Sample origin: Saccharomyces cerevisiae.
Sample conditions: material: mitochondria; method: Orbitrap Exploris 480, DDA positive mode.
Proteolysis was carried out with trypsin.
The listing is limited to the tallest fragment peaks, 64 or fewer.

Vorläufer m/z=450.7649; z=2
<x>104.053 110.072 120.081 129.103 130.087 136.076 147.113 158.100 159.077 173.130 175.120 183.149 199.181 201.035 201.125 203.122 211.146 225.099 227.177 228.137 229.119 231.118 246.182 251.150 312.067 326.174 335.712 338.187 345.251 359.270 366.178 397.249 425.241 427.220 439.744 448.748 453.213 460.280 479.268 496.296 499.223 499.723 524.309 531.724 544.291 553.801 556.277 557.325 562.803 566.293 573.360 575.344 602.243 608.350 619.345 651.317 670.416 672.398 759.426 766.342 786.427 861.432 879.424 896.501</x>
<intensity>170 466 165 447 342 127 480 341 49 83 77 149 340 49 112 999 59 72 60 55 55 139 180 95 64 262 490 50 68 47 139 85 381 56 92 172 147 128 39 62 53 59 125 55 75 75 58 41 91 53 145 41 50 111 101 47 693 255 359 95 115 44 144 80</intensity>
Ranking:
1. MVPIDVVK [99%]
Modified residues: none
Molecular formula: C41H73N9O11S
Calculated monoisotopic mass: 899.5150 Da
Error: +0.2 ppm
Matched intensity: 49%
Specificity: one end was not made by the enzyme
Fragment matches: 203.122 a2, 670.416 y6, 335.712 y6(2+), 147.113 y1, 129.103 y1-18, 425.241 int. VPID, 130.087 y1-17, 326.174 int. PID, 246.182 y2, 104.053 imm M, 573.360 y5, 231.118 b2, 460.280 y4, 524.309 int. PIDVV, 345.251 y3, 556.277 b5